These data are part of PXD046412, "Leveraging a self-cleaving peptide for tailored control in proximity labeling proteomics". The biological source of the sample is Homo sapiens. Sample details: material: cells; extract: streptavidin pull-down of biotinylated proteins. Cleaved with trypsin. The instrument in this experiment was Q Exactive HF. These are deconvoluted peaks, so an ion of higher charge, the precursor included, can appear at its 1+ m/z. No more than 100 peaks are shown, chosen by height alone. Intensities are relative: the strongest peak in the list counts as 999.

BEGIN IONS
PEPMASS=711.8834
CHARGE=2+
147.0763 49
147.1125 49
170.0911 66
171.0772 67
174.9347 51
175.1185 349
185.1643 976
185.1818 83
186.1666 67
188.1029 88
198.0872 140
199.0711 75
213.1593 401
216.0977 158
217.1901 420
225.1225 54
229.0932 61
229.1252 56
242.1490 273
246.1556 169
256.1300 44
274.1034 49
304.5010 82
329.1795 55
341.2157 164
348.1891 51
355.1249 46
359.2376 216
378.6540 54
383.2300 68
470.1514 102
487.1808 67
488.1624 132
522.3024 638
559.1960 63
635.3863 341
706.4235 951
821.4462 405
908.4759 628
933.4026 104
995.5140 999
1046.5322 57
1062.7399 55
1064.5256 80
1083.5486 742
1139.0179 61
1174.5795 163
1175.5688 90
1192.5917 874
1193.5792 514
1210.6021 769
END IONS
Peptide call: VLQSSSDAIYLAR
P(correct): 0.99
Also possible: none
Mods: none
Formula: C62H103N17O21
Explained intensity: 76%
Bond coverage: 11 of 12
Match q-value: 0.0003
Neutral mass: 1421.752 Da
Order taken from the database: V1-L2
Peak assignments: y1 (175.12), a2 (185.16), a2 13C (186.17), int. QS-CO (188.10), int. QS-H2O (198.09), b2 (213.16), int. QS (216.10), int. LQ (242.15), y2 (246.16), int. SDA (274.10), int. LQS (329.18), b3 (341.22), int. AIY (348.19), y3 (359.24), y4 (522.30), y5 (635.39), y6 (706.42), y7 (821.45), y8 (908.48), y9 (995.51), b10 (1064.53), y11-H2O (1192.59), y11-NH3 (1193.58), y11 (1210.60)